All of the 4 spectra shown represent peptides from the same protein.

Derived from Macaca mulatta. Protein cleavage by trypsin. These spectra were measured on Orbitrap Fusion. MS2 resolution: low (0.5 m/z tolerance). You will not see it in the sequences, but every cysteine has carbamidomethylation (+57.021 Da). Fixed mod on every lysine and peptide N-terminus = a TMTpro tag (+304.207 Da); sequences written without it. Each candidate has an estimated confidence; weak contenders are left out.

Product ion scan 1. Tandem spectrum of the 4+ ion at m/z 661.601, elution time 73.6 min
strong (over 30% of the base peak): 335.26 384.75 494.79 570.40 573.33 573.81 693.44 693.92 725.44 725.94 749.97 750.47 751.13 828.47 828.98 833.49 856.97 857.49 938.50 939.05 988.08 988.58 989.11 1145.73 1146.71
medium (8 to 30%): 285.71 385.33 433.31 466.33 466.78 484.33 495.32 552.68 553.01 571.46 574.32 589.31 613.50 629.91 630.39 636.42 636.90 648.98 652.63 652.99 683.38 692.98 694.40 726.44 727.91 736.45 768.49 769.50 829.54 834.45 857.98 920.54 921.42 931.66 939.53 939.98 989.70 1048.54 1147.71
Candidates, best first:
1. QHVVYGPWNLPQSGYSHLTR, almost certain
Annotation: [(285.71, "b2++"), (335.26, "b3++"), (384.75, "b4++"), (433.31, "b1"), (466.33, "b5++"), (494.79, "b6++"), (553.01, "y14+++"), (570.40, "b2"), (571.46, "b2 13C"), (573.33, "y10++"), (613.50, "y5"), (629.91, "y11++"), (636.42, "b8++"), (693.44, "b9++"), (749.97, "b10++"), (768.49, "b4"), (828.47, "y14++"), (833.49, "y7"), (834.45, "y7 13C"), (856.97, "y15++"), (920.54, "y8"), (921.42, "y8 13C"), (931.66, "b5"), (938.50, "y16++"), (988.08, "y17++"), (988.58, "b6"), (1048.54, "y9"), (1145.73, "y10")]

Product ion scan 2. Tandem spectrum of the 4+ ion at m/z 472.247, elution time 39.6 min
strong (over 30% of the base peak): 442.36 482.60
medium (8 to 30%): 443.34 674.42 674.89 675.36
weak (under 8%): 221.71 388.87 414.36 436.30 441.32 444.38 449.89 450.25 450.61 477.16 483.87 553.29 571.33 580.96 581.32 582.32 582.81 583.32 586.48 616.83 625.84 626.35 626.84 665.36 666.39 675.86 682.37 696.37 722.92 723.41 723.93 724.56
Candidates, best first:
1. HPPSPIRDECFAR, almost certain
Annotation: [(414.36, "a1"), (442.36, "b1"), (443.34, "b1 13C"), (482.60, "y12+++"), (582.32, "y9++"), (625.84, "y10++"), (674.42, "y11++"), (722.92, "y12++"), (723.41, "b4")]

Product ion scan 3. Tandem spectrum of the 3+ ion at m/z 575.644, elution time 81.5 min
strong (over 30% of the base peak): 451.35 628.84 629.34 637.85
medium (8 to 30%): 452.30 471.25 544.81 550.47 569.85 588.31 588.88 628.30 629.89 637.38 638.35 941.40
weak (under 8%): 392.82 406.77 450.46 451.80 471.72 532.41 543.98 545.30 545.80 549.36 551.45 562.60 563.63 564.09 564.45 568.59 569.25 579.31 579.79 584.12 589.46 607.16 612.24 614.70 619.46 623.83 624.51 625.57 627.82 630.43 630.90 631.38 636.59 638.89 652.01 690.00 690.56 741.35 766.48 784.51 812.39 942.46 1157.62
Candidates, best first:
1. FCEAEFSVK, almost certain
Annotation: [(392.82, "y4++"), (406.77, "b4++"), (451.35, "y1"), (471.25, "b5++"), (544.81, "b6++"), (550.47, "y2"), (551.45, "y2 13C"), (569.85, "p-H2O+++"), (579.31, "b7-H2O++"), (588.31, "b7++"), (619.46, "y3-H2O"), (628.30, "y8-H2O++"), (637.38, "y3 or y8++"), (741.35, "b3"), (812.39, "b4"), (941.40, "b5"), (942.46, "b5 13C"), (1157.62, "b7-H2O")]

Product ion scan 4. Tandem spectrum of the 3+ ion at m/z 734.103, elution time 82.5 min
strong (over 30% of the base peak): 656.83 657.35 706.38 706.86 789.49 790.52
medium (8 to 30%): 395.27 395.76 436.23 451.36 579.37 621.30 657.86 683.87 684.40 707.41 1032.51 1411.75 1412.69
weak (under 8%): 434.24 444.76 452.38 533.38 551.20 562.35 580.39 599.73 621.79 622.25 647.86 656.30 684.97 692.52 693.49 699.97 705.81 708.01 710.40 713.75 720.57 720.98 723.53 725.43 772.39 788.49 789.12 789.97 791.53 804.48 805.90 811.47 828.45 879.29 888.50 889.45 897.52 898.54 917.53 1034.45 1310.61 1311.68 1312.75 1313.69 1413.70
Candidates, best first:
1. EVGPPLSQEAVPLQK, almost certain
Annotation: [(395.27, "y4++"), (444.76, "y5++"), (451.36, "y1"), (452.38, "y1 13C"), (533.38, "b2"), (579.37, "y2"), (580.39, "y2 13C"), (621.30, "b9++"), (647.86, "b10-H2O++"), (656.83, "b10++"), (692.52, "y3"), (693.49, "y3 13C"), (706.38, "b11++"), (789.49, "y4"), (805.90, "y12++"), (811.47, "b13++"), (888.50, "y5"), (889.45, "y5 13C"), (897.52, "b6"), (898.54, "b6 13C"), (1312.75, "b10"), (1313.69, "b10 13C"), (1411.75, "b11"), (1412.69, "b11 13C")]

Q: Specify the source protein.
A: Extracellular matrix protein 1 (ECM1, A0A5K1UPK1).

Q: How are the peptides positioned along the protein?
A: EVGPPLSQEAVPLQK (128-142), QHVVYGPWNLPQSGYSHLTR (213-232), FCEAEFSVK (271-279), HPPSPIRDECFAR (413-425).

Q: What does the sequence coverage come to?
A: 57/567 residues (10%).